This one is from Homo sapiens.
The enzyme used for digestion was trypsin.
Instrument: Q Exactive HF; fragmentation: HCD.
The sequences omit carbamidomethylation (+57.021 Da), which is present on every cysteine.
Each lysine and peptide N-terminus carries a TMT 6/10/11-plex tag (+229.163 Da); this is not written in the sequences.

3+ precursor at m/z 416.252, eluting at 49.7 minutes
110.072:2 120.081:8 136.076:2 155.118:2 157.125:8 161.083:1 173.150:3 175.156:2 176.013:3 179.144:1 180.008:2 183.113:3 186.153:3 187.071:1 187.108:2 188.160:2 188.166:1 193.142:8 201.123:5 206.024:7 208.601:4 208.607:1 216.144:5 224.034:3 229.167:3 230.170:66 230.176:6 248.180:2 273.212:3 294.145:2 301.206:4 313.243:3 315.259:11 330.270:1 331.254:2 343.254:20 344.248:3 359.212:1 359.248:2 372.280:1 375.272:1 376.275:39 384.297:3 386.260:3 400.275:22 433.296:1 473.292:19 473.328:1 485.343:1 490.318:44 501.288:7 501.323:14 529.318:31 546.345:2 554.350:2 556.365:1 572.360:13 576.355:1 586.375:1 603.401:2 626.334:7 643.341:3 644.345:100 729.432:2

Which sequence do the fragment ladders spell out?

The precursor, m/z 416.252 with charge state 3+, has neutral mass 1245.734 Da.

y fragments, read from the C-terminus, starting with one water and one proton (19.018):
y1 376.275: +357.257 = K(+229.16)
y2 490.318: +114.043 = N
y3 603.401: +113.083 = L/I
Delta mass, final y ion to intact peptide (MH+): 643.34 = an unassigned stretch

b series | from N-terminus | start H+ (1.007):
b1 343.254: +342.247 = L/I with the terminal +229.16
b2 400.275: +57.021 = G
b3 529.318: +129.043 = E
b4 644.345: +115.027 = D
The last b ion falls 584.39 short of MH+ minus water, which corresponds to an unassigned stretch

Peptide: LGEDLNK | calculated mass: 1245.733 Da. Caveat: nothing in these steps tells L from I.

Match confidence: firm, 99%
Peak assignments:
- b(4), 644.345
- tag ion, 230.170
- y(2), 490.318
- y(1), 376.275
- b(3), 529.318
- b(2), 400.275
- b(1), 343.254
- y(2)-17, 473.292
- a(3), 501.323
- a(1), 315.259
- b(4)-18, 626.334
- y(3), 603.401
- y(1)-17, 359.248
- a(2), 372.280
- internal GE, 187.071
- y(3)-17, 586.375